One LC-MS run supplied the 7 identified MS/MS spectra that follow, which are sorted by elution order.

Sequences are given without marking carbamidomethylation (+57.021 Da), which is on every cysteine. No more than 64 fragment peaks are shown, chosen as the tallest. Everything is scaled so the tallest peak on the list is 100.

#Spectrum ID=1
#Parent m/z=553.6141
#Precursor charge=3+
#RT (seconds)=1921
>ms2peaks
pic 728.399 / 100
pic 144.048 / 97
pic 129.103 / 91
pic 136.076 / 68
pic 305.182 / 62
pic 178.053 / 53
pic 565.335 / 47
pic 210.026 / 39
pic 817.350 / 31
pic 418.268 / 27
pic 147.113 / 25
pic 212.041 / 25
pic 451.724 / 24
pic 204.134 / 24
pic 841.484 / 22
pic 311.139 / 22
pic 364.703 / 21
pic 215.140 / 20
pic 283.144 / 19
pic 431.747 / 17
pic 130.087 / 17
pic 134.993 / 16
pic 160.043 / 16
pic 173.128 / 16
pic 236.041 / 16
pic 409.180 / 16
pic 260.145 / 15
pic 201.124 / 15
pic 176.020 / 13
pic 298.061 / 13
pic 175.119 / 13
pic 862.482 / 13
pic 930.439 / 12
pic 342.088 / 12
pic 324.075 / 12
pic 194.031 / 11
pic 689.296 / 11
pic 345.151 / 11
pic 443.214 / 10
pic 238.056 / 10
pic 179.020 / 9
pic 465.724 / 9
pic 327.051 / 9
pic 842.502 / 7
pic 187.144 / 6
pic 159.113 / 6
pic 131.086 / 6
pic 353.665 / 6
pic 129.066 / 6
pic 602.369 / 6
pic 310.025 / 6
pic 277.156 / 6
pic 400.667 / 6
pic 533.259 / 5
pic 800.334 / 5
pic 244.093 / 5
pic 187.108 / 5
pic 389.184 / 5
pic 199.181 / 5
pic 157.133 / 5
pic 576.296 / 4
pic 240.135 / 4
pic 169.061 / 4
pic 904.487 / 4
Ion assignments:
y1 147.113
y2 204.134
y3 305.182
y4 418.268
y5 565.335
y6 728.399
y6^2 364.703
y7 841.484
b2 260.145
b3 389.184
b6 689.296
b6^2 345.151
b7 817.350
b7^2 409.180
b8 930.439
b8^2 465.724
y1-H2O 129.103
y1-NH3 130.087
y2-NH3 187.108
y4-NH3^2 201.124
b7-NH3 800.334
b7-NH3^2 400.667
int. IT-CO 187.144
int. IT 215.140
int. QD 244.093
int. IY 277.156
int. YF-CO 283.144
int. YF 311.139
imm Y 136.076
Ranking:
  MKEGQDQIYFITGK via the M+1 peak	very high
Species: Dictyostelium discoideum

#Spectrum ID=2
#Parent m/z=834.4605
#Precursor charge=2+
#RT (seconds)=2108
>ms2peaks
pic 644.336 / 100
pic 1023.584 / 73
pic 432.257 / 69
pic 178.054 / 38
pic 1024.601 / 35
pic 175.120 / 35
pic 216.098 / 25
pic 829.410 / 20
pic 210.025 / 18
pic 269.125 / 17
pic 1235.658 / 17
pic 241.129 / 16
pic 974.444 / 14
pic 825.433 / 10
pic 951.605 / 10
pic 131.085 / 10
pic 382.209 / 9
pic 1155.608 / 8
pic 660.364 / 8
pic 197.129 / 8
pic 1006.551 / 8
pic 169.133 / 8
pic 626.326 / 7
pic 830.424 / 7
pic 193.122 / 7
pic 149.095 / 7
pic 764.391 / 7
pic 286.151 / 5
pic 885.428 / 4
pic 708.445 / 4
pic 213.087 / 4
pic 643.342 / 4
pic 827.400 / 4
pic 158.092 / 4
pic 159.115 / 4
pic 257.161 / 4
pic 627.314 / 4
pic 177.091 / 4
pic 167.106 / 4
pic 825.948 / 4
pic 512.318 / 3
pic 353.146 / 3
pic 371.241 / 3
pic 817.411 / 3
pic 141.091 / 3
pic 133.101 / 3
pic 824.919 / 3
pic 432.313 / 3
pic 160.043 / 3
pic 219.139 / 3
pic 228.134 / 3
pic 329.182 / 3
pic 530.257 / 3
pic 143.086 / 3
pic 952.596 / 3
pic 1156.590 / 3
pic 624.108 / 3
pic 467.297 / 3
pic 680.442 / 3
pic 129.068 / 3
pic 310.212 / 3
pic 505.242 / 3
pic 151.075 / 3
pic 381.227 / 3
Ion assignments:
y1 175.120
y4 432.257
y6 644.336
y11 1155.608
b2 286.151
b4 512.318
b6 708.445
b9 1023.584
b11 1235.658
y1-NH3 158.092
y2-NH3 257.161
y5-NH3 530.257
y6-H2O 626.326
y6-NH3 627.314
b2-NH3 269.125
b3-H2O 381.227
b3-NH3 382.209
b9-NH3 1006.551
a3 371.241
a6 680.442
parent-NH3^2 825.433
int. PV-CO 169.133
int. PV 197.129
int. DP 213.087
int. LPV 310.212
Ranking:
  REILPVLSDPDASVR via the M+1 peak	high
Species: Dictyostelium discoideum

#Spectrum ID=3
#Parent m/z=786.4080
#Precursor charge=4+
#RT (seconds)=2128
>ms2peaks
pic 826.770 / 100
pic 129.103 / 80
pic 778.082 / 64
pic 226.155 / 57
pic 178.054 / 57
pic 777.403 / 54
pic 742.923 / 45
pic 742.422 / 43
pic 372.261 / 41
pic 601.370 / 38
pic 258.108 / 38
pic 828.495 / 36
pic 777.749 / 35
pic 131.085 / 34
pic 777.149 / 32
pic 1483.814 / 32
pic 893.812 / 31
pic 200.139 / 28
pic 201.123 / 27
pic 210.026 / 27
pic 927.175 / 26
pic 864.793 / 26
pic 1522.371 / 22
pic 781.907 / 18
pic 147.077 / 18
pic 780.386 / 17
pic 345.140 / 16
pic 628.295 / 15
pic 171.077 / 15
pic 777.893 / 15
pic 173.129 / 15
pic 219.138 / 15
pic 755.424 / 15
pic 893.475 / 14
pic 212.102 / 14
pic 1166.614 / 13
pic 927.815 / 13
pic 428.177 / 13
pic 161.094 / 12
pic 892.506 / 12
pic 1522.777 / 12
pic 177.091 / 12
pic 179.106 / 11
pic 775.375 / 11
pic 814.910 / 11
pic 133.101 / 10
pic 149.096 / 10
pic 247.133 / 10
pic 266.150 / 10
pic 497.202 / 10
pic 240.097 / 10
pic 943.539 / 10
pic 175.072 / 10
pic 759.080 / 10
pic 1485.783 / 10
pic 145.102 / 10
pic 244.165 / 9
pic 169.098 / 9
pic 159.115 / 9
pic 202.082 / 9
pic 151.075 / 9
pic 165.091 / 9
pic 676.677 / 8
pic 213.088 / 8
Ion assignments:
y3 372.261
y6 601.370
y6^3 201.123
y8 828.495
y15 1483.814
y15^2 742.422
y18^2 892.506
y24^3 777.749
y25^3 826.770
y27^3 893.475
y28^3 927.175
b2 175.072
y1-H2O 129.103
b3-H2O 258.108
b4-H2O 345.140
a2 147.077
parent-NH3^4 781.907
int. PPA 266.150
y15^2+i 742.923
y24^3+i 778.082
y27^3+i 893.812
Ranking:
  SSTSTSLFGSSNTTTAKPPASFGVNLSAAPKK via the M+1 peak	high
  SSTSTSLFGSSN[Deamidated]TTTAKPPASFGVNLSAAPKK	very low
Species: Dictyostelium discoideum

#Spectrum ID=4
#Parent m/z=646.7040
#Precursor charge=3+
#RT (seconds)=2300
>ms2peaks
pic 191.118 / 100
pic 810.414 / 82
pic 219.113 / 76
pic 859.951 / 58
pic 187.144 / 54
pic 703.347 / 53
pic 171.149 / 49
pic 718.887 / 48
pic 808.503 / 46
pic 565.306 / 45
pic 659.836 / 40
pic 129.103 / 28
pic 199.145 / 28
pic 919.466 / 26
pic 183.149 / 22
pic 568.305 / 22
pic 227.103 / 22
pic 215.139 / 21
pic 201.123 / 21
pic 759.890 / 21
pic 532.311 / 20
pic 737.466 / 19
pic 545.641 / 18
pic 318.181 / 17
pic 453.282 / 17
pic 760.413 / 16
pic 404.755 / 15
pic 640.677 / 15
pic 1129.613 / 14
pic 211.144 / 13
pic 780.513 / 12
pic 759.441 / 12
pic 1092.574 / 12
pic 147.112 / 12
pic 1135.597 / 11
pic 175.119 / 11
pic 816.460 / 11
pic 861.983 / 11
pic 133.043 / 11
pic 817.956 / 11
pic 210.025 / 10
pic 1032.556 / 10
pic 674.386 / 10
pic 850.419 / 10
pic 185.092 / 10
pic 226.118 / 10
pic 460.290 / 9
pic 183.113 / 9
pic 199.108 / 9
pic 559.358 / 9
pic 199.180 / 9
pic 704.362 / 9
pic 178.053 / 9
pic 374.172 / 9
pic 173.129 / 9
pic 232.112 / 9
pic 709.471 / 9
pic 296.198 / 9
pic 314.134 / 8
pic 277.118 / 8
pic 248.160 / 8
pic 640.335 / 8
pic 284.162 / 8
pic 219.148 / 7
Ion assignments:
y1 147.112
y2 248.160
y5 532.311
y7 759.441
y8 919.466
y9 1032.556
y10 1129.613
y10^2 565.306
y16^2 861.983
b2 215.139
b7 737.466
b8 808.503
b8^2 404.755
b9^2 453.282
y1-H2O 129.103
a2 187.144
a7 709.471
a8 780.513
imm C(cam) 133.043
Ranking:
  TLGRPLVAPICNLGNITK via the M+1 peak	very high
Species: Dictyostelium discoideum

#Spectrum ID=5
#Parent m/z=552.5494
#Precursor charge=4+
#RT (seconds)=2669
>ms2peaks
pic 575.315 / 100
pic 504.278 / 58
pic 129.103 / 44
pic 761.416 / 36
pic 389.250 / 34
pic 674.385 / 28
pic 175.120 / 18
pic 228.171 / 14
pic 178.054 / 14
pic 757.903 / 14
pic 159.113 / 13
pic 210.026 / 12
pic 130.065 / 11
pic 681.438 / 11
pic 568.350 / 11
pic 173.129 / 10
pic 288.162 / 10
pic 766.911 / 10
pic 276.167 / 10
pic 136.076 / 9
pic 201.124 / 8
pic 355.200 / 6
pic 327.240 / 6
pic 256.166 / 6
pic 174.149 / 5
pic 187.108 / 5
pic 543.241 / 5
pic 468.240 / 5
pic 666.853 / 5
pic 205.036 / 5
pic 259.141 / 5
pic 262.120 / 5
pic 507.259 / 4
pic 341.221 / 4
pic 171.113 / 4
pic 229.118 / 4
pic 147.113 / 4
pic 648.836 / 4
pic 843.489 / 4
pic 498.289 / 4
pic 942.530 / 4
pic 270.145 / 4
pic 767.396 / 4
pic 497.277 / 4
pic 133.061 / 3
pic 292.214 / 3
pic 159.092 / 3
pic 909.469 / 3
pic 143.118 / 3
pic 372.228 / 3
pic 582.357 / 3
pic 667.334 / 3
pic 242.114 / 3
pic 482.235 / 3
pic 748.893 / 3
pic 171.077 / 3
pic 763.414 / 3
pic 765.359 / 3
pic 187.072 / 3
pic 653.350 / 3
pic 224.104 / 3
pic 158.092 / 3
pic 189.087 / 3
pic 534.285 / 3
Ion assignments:
y1 175.120
y2 276.167
y3 389.250
y4 504.278
y5 575.315
y5^2 288.162
y6 674.385
y7 761.416
b2 228.171
b3 327.240
b5^2 256.166
b6 568.350
b7 681.438
b7^2 341.221
b9 942.530
b13^2 666.853
b15^2 766.911
b18^2 909.469
y1-NH3 158.092
y2-NH3 259.141
y3-NH3 372.228
b15-H2O^2 757.903
int. GI-CO 143.118
int. SV-CO 159.113
int. TS-H2O 171.077
int. GI 171.113
int. SL-CO 173.129
int. AD 187.072
int. SV 187.108
int. TS 189.087
int. SL 201.124
int. PSG-H2O 224.104
int. DL 229.118
int. PSG 242.114
int. NF 262.120
int. PSGI 355.200
Ranking:
  VKVPSGINFDTSSLSVADLTR via the M+1 peak	very high
Species: Dictyostelium discoideum

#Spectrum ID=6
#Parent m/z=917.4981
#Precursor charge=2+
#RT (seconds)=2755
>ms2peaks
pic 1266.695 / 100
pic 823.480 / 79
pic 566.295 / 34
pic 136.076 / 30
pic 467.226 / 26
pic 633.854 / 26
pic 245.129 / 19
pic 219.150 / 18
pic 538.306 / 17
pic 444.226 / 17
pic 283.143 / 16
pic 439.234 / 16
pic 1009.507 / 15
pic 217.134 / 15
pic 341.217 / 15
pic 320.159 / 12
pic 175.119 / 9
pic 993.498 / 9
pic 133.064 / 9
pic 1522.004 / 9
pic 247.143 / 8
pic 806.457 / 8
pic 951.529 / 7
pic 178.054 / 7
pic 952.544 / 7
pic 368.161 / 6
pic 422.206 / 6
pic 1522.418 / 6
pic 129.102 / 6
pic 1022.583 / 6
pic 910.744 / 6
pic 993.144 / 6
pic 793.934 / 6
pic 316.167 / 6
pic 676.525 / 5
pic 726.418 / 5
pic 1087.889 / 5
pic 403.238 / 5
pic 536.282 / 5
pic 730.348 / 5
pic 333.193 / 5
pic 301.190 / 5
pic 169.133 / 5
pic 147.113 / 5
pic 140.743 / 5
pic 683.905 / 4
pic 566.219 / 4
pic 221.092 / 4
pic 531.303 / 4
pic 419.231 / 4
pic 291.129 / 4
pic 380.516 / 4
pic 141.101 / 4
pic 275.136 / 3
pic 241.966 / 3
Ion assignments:
y1 175.119
y6 726.418
y7 823.480
y8 951.529
y9 1022.583
y11 1266.695
y11^2 633.854
b2 247.143
b4 467.226
b5 566.295
b9 1009.507
y7-NH3 806.457
a2 219.150
a4 439.234
int. PF-CO 217.134
int. YG 221.092
int. PF 245.129
int. PFA 316.167
int. YGV 320.159
int. FYG 368.161
int. PFAQ 444.226
int. PPVNQ 536.282
imm Y 136.076
Ranking:
  VFYGVPFAQPPVNQLR via the M+2 peak	very high

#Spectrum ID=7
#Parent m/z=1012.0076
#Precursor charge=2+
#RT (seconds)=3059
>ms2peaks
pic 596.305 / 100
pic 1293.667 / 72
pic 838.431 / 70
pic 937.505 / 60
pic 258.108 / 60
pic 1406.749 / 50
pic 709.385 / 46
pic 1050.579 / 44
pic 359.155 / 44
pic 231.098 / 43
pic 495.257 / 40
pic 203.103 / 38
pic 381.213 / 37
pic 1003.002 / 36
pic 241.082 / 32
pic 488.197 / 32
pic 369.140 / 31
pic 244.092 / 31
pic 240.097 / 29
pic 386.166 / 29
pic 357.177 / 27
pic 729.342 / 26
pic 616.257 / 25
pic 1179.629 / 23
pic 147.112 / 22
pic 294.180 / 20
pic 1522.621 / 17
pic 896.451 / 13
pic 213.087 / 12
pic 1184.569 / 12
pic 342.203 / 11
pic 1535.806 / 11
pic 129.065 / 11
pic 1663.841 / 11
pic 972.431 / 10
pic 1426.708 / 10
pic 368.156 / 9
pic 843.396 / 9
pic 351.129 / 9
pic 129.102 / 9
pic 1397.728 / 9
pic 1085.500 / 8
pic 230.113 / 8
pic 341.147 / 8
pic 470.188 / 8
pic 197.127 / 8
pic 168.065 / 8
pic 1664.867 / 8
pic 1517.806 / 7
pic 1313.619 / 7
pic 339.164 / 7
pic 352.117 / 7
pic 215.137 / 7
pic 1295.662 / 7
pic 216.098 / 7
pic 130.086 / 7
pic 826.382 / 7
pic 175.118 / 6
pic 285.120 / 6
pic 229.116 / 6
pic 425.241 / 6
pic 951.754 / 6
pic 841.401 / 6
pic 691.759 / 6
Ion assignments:
y1 147.112
y2 294.180
y3 381.213
y4 495.257
y5 596.305
y6 709.385
y7 838.431
y8 937.505
y9 1050.579
y10 1179.629
y11 1293.667
y12 1406.749
y14 1663.841
y15^2 896.451
b2 231.098
b3 359.155
b4 488.197
b5 616.257
b6 729.342
b7 843.396
b8 972.431
b9 1085.500
b10 1184.569
b11 1313.619
b12 1426.708
y1-H2O 129.102
y1-NH3 130.086
y13-NH3 1517.806
b2-H2O 213.087
b3-H2O 341.147
b4-H2O 470.188
a2 203.103
parent-NH3^2 1003.002
int. IT-H2O 197.127
int. IT 215.137
int. TN 216.098
int. VE 229.116
int. EQ-CO 230.113
int. EQ-H2O 240.097
int. NE 244.092
int. EQ 258.108
int. LNE-H2O 339.164
int. EIV 342.203
int. LNE 357.177
int. QEQ-H2O 368.156
int. QEQ 386.166
Ranking:
  TEQEQLNEIVEITNSFK via the M+1 peak	very high
Species: Dictyostelium discoideum

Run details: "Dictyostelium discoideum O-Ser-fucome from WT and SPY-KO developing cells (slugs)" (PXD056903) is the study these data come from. The sample was prepared from Dictyostelium discoideum. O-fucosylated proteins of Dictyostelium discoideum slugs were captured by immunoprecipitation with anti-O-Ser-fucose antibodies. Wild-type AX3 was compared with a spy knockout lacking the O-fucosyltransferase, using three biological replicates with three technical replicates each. Recorded for this sample: strain: AX3; genotype: wild type; treatment: immunoprecipitation with anti-O-Ser-fucose antibody; extract: anti-FOS immunoprecipitate. Proteins were subjected to digestion with trypsin. Which instrument and fragmentation? Q Exactive Plus and HCD.